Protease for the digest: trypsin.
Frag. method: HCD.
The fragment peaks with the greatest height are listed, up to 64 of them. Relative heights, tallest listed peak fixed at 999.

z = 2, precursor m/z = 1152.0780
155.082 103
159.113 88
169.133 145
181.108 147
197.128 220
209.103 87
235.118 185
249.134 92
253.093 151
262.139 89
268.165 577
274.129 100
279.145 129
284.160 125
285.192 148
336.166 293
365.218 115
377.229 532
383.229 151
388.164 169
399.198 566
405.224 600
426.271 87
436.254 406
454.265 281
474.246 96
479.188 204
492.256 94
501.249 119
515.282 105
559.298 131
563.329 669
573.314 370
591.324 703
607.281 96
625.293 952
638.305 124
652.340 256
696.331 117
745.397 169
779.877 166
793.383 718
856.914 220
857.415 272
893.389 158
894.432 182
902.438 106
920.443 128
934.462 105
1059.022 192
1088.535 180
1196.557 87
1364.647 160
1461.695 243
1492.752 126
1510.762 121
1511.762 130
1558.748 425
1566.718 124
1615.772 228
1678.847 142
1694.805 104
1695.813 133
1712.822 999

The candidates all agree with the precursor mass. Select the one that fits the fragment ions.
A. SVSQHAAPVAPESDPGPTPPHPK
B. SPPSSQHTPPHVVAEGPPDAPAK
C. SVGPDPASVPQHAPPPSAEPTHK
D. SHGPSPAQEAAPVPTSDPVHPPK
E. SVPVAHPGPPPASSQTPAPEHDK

E, that is, SVPVAHPGPPPASSQTPAPEHDK. The b and y ion matches total 1 for A, 0 for B, 1 for C, 0 for D and 22 for E.

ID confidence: confident, 99%
Fragment assignments: 1712.822: y17; 625.293: y5; 793.383: y7; 591.324: b6; 563.329: a6; 405.224: internal PVAH; 268.165: internal PVA; 399.198: y3; 1558.748: y15; 436.254: b5-H2O; 573.314: b6-H2O; 454.265: b5; 857.415: y17++ isotope; 1461.695: y14; 1615.772: y16; 856.914: y17++; 197.128: internal VP; 479.188: internal PEHD; 1059.022: y21++; 235.118: internal HP; 894.432: y8; 745.397: b8; 779.877: y15++; 1364.647: y13; 383.229: b4; 253.093: internal HD; 181.108: internal AH-CO; 169.133: internal VP-CO; 1678.847: b18; 1695.813: y17-H2O isotope; 559.298: internal PVAHPG; 1511.762: b16 isotope; 1492.752: b16-H2O; 284.160: b3; 1510.762: b16; 696.331: y6; 365.218: b4-H2O; 1694.805: y17-H2O; 155.082: internal PG; 607.281: y5-H2O; 262.139: y2; 159.113: a2; 209.103: internal AH; 1196.557: y11; 426.271: a5